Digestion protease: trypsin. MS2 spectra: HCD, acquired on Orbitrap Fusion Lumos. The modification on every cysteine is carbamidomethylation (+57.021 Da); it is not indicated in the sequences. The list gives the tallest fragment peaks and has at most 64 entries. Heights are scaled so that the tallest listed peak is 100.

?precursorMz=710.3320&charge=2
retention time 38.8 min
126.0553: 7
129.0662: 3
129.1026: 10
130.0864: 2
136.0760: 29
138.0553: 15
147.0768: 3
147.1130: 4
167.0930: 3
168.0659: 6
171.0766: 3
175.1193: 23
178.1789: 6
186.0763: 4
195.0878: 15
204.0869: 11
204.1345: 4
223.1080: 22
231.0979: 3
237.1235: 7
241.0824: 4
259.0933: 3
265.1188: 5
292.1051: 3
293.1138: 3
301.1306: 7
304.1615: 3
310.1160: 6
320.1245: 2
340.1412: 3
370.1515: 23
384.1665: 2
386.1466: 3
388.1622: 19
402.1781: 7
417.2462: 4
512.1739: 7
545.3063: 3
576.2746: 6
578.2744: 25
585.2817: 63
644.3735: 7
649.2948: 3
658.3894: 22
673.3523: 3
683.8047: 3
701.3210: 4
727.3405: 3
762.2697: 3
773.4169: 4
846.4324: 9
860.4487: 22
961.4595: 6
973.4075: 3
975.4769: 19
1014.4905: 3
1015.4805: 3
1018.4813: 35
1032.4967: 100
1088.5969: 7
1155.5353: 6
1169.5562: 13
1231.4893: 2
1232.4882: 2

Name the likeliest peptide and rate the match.
SYHGDSDLQLER
Estimated probability: 0.99

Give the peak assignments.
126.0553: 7 none
129.0662: 3 none
129.1026: 10 none
130.0864: 2 none
136.0760: 29 Imm-Y
138.0553: 15 none
147.0768: 3 none
147.1130: 4 none
167.0930: 3 int HG-CO
168.0659: 6 none
171.0766: 3 none
175.1193: 23 y1
178.1789: 6 none
186.0763: 4 none
195.0878: 15 int HG
204.0869: 11 none
204.1345: 4 none
223.1080: 22 a2
231.0979: 3 none
237.1235: 7 none
241.0824: 4 none
259.0933: 3 none
265.1188: 5 none
292.1051: 3 none
293.1138: 3 none
301.1306: 7 int YH
304.1615: 3 y2
310.1160: 6 int HGD
320.1245: 2 none
340.1412: 3 none
370.1515: 23 b3-H2O
384.1665: 2 none
386.1466: 3 none
388.1622: 19 b3
402.1781: 7 none
417.2462: 4 y3
512.1739: 7 none
545.3063: 3 y4
576.2746: 6 y10-H2O^2+
578.2744: 25 none
585.2817: 63 y10^2+
644.3735: 7 none
649.2948: 3 none
658.3894: 22 y5
673.3523: 3 none
683.8047: 3 none
701.3210: 4 precursor-H2O^2+
727.3405: 3 none
762.2697: 3 b7
773.4169: 4 y6
846.4324: 9 none
860.4487: 22 y7
961.4595: 6 none
973.4075: 3 none
975.4769: 19 y8
1014.4905: 3 y9-H2O
1015.4805: 3 none
1018.4813: 35 none
1032.4967: 100 y9
1088.5969: 7 none
1155.5353: 6 none
1169.5562: 13 y10
1231.4893: 2 none
1232.4882: 2 none

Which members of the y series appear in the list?
y1, y2, y3, y4, y5, y6, y7, y8, y9 and y10.

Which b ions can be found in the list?
b3 and b7.